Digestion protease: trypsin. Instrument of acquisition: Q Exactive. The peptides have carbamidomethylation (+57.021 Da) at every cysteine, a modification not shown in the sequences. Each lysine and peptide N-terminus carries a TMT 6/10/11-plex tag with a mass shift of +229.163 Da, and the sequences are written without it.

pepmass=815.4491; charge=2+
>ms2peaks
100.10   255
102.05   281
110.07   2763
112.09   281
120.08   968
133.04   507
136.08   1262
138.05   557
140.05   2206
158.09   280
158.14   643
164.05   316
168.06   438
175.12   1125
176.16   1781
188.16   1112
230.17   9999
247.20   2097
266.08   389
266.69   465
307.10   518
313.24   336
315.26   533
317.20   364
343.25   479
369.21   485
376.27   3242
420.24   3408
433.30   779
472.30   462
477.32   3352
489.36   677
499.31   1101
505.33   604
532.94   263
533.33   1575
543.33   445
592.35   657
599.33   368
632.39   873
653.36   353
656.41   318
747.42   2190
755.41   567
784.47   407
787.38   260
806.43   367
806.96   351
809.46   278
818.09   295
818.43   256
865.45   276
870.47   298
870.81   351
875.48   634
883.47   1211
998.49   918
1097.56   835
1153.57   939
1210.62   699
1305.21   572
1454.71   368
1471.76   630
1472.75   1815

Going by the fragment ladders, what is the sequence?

The precursor sits at m/z 815.4491 with charge 2+, so the neutral mass is 1628.884 Da.

From a start of water plus a proton (19.018), the y ions read from the C-terminal end:
y1 376.27: +357.25 = K(+229.16)
y2 477.32: +101.05 = T
y3 592.35: +115.03 = D
y4 755.41: +163.06 = Y
y5 883.47: +128.06 = Q
y6 998.49: +115.02 = D
y7 1097.56: +99.07 = V
Step from the last y ion to MH+: 532.33 = a gap that could be F + R, after taking off the terminal +229.16

b series read N-terminus first; origin at a proton (1.007):
b1 420.24: +419.23 = W(+3.99) with the terminal +229.16
b2 533.33: +113.09 = L/I
b3 632.39: +99.06 = V
b4 747.42: +115.03 = D
b5 875.48: +128.06 = Q
b7 1153.57: +278.09 = a gap that could be D + Y, or F + M, or M + M(+15.99)
Subtract the last b ion from the whole peptide (MH+, less water): 458.31 = a gap that could be K(+229.16) + T

Peptide: W[Trp->Kynurenin]IVDQYDTK | calculated mass: 1628.882 Da. The mass differences alone cannot distinguish L from I.

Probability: 90%
Peak annotations: 136.08: immonium Y, 230.17: whole tag, 376.27: y1, 420.24: b1, 477.32: y2, 505.33: a2, 533.33: b2, 592.35: y3, 632.39: b3, 747.42: b4, 755.41: y4, 875.48: b5, 883.47: y5, 998.49: y6, 1097.56: y7, 1153.57: b7